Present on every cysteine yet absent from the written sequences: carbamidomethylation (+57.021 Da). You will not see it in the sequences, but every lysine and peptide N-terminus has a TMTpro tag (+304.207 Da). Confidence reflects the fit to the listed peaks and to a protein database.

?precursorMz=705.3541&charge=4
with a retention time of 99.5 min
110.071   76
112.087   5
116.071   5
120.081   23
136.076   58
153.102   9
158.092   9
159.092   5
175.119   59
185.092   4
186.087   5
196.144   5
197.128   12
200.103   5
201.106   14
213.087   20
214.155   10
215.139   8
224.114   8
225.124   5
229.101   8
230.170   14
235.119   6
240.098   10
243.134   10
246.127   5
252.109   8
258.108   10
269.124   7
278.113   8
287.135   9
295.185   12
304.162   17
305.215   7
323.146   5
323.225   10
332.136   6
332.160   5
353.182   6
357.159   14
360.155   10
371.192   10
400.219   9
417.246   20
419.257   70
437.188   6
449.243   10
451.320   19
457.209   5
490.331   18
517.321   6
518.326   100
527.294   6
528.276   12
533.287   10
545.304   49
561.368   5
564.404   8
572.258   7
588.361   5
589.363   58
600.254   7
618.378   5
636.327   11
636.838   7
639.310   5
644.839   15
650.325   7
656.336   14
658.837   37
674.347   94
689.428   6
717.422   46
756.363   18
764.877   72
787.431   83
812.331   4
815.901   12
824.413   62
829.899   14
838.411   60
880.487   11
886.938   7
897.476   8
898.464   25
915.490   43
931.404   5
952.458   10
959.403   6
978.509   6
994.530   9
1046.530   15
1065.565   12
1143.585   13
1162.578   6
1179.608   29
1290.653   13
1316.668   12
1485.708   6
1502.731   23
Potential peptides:
  NVAQYNANHPDFPMQIEQLER, almost certain
Modifications: only the fixed ones
Elemental formula: C117[13C]7H189N33[15N]2O38S
Calculated mass: 2817.3829 Da
Precursor mass error: +1.6 ppm
Share of listed intensity explained: 83%
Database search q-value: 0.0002
Source protein: Cytoplasmic dynein 1 heavy chain 1 (DYNC1H1, Q14204)
Position in protein: 2468-2488
Organism: Homo sapiens
Peaks accounted for:
| m/z | ion |
|---|---|
| 175.119 | y1 |
| 304.162 | y2 |
| 417.246 | y3 |
| 545.304 | y4 |
| 674.347 | y5 |
| 787.431 | y6 |
| 915.490 | y7 |
| 1046.530 | y8 |
| 1143.585 | y9 |
| 1290.653 | y10 |
| 1502.731 | y12 |
| 419.257 | b1 |
| 518.326 | b2 |
| 589.363 | b3 |
| 717.422 | b4 |
| 880.487 | b5 |
| 994.530 | b6 |
| 1065.565 | b7 |
| 1179.608 | b8 |
| 1316.668 | b9 |
| 658.837 | b9++ |
| 764.877 | b11++ |
| 838.411 | b12++ |
| 886.938 | b13++ |
| 952.458 | b14++ |
| 158.092 | y1-NH3 |
| 287.135 | y2-NH3 |
| 400.219 | y3-NH3 |
| 527.294 | y4-H2O |
| 528.276 | y4-NH3 |
| 656.336 | y5-H2O |
| 897.476 | y7-H2O |
| 898.464 | y7-NH3 |
| 449.243 | y7-H2O++ |
| 1485.708 | y12-NH3 |
| 1162.578 | b8-NH3 |
| 650.325 | b9-NH3++ |
| 756.363 | b11-NH3++ |
| 829.899 | b12-NH3++ |
| 490.331 | a2 |
| 561.368 | a3 |
| 689.428 | a4 |
| 185.092 | internal PD-CO |
| 186.087 | internal NA |
| 200.103 | internal AQ |
| 201.106 | internal PM-CO |
| 213.087 | internal PD |
| 215.139 | internal IE-CO |
| 224.114 | internal NH-CO |
| 225.124 | internal IE-H2O |
| 229.101 | internal PM |
| 235.119 | internal HP |
| 240.098 | internal EQ-H2O |
| 243.134 | internal IE |
| 252.109 | internal NH |
| 258.108 | internal EQ |
| 278.113 | internal YN |
| 323.146 | internal ANH |
| 353.182 | internal QIE-H2O |
| 357.159 | internal PMQ |
| 360.155 | internal PDF |
| 371.192 | internal QIE |
| 437.188 | internal NANH |
| 457.209 | internal PDFP |
| 110.071 | immonium H |
| 112.087 | immonium R-NH3 |
| 120.081 | immonium F |
| 136.076 | immonium Y |
| 305.215 | whole tag |

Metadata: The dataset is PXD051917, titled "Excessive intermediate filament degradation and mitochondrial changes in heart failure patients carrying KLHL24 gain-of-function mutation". The sample material stems from Homo sapiens. enzyme=trypsin. The peptide ions were fragmented by HCD; the mass spectrometer was Orbitrap Exploris 480.